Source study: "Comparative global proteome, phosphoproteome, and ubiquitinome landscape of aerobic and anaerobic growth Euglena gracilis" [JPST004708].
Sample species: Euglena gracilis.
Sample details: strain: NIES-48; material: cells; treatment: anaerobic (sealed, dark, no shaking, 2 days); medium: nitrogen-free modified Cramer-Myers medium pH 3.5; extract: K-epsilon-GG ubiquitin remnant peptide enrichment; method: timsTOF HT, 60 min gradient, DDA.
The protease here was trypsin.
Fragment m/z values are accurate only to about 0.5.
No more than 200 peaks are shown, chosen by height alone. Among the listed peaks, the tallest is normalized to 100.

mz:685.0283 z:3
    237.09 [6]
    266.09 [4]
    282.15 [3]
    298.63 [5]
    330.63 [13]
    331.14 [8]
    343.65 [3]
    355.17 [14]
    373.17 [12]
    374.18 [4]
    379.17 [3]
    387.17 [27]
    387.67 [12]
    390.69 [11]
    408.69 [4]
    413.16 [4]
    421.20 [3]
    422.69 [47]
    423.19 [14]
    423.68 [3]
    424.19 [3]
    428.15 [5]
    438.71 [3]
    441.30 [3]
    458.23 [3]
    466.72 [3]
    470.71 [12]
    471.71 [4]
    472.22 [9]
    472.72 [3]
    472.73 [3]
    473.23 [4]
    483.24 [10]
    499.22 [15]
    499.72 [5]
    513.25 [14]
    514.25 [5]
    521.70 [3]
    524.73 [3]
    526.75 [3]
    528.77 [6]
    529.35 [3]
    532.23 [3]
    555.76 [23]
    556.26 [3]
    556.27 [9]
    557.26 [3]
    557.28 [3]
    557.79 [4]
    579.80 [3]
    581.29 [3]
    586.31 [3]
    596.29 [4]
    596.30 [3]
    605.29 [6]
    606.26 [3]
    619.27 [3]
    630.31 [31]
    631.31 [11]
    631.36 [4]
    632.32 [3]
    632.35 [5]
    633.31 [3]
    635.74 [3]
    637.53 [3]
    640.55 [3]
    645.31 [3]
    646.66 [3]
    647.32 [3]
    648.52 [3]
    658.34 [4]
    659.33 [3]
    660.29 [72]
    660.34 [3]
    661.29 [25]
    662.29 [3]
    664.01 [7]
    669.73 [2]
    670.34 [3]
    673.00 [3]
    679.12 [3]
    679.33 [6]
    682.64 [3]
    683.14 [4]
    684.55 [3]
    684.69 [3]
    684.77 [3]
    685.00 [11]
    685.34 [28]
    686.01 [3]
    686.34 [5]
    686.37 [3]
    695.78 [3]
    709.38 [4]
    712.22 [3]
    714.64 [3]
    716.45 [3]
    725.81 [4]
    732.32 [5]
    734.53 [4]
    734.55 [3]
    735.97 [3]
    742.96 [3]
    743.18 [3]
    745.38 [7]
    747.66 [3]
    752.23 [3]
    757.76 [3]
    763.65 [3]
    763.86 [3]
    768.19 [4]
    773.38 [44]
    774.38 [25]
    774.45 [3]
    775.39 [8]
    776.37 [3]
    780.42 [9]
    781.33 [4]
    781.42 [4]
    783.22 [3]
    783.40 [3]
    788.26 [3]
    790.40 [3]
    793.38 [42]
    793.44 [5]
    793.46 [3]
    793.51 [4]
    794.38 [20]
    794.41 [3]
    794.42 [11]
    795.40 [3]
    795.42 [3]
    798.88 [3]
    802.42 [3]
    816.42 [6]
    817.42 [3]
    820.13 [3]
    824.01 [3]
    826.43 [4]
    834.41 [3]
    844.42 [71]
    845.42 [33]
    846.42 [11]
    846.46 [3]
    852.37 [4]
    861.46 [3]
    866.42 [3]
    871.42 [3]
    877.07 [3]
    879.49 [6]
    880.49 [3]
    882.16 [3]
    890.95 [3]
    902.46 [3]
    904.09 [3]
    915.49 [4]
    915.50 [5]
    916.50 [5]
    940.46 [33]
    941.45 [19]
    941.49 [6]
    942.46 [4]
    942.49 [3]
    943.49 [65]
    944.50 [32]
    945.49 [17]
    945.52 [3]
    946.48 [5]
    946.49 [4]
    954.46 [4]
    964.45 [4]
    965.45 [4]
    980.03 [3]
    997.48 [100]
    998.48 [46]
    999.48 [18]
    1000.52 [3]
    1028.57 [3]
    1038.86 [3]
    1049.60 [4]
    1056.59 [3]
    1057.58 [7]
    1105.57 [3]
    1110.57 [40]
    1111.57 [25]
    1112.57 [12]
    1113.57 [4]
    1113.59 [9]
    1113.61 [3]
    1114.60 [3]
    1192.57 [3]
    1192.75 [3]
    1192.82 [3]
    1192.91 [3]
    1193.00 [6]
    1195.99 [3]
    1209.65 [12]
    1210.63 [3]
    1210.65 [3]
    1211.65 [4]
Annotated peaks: 355.17 = y3 +HAK | 483.24 = y4 +Q | 630.31 = y5 +F | 793.38 = y6 +Y | 940.46 = y7 +F | 470.71 = y7++ | 997.48 = y8 +G | 499.22 = y8++ | 1110.57 = y9 +L | 555.76 = y9++ | 1209.65 = y10 +V | 513.25 = b5 | 660.29 = b6 +M[Oxidation] | 330.63 = b6++ | 773.38 = b7 +I | 387.17 = b7++ | 844.42 = b8 +A | 422.69 = b8++ | 943.49 = b9 +V | 472.22 = b9++ | 1056.59 = b10 +L | 514.25 = b5 M+1 | 631.31 = y5 M+1 | 774.38 = b7 M+1 | 845.42 = b8 M+1 | 941.45 = y7 M+1 | 944.50 = b9 M+1 | 998.48 = y8 M+1 | 1111.57 = y9 M+1 | 1210.63 = y10 M+1
Peptide matches:
1. N[Deamidated]GRLAM[Oxidation]IAVLGFYFQHAK, 0.90
PTMs: deamidation on N1 and oxidation on M6
Backbone bonds with an ion: 11 of 17
Neutral mass: 2052.063 Da